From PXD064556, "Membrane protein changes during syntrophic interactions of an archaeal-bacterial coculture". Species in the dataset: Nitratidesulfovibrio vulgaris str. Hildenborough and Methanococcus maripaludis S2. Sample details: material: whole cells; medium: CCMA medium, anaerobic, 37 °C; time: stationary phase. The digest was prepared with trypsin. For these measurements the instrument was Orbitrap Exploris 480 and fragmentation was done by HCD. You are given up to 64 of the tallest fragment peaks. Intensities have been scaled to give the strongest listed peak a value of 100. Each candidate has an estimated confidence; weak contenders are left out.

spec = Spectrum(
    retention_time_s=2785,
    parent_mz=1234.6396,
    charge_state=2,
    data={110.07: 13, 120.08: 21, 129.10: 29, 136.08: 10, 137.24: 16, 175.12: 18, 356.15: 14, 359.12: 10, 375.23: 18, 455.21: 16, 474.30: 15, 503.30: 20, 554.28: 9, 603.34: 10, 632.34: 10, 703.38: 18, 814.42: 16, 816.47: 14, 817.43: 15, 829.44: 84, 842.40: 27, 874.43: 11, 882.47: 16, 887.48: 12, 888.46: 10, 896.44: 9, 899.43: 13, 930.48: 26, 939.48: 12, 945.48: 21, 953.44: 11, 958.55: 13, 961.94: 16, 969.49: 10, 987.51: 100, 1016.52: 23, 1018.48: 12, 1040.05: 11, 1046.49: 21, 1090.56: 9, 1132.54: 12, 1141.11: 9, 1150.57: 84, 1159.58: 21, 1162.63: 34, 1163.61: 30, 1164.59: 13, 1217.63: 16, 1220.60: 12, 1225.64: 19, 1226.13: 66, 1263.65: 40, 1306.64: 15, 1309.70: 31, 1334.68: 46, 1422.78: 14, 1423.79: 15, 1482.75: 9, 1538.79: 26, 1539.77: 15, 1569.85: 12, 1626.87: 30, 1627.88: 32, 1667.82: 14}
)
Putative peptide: STTTSLNHGFIFGFAALAEGVTAR
Reliability: almost certain
Calculated monoisotopic mass: 2467.2496 Da
Mass error: +6.1 ppm
Cleavages seen: 12 of 23
Measured neutral mass: 2467.265 Da
Residues whose order the peaks leave open: S1-L6, G13-A16, G20-A23
Peaks accounted for:
* 1226.13 = parent-NH3 2+
* 1162.63 = y(12)
* 1627.88 = y(16) isotope
* 1309.70 = y(13)
* 1626.87 = y(16)
* 842.40 = b(8)
* 930.48 = y(18)-H2O 2+
* 1159.58 = b(11)
* 120.08 = imm(F)
* 1046.49 = b(10)
* 503.30 = y(5)
* 1225.64 = parent-H2O 2+
* 175.12 = y(1)
* 703.38 = y(7)
* 882.47 = y(17) 2+
* 1306.64 = b(12)
* 1423.79 = y(14) isotope
* 816.47 = y(8)
* 1422.78 = y(14)
* 110.07 = imm(H)
* 899.43 = b(9)
* 1569.85 = y(15)
* 939.48 = y(18) 2+
* 632.34 = y(6)
Probable co-eluting peptide: AGLKEGNFGAAFGNVDENMLEGFALYGTPEEVVEK, charge 3, m/z 1234.94; its peaks: y(3) 375.23, y(4) 474.30, y(5) 603.34, b(8) 817.43, y(7) 829.44, b(10) 945.48, y(9) 987.51, b(11) 1016.52, y(10) 1150.57, y(11) 1263.65, y(14) 1538.79, y(15) 1667.82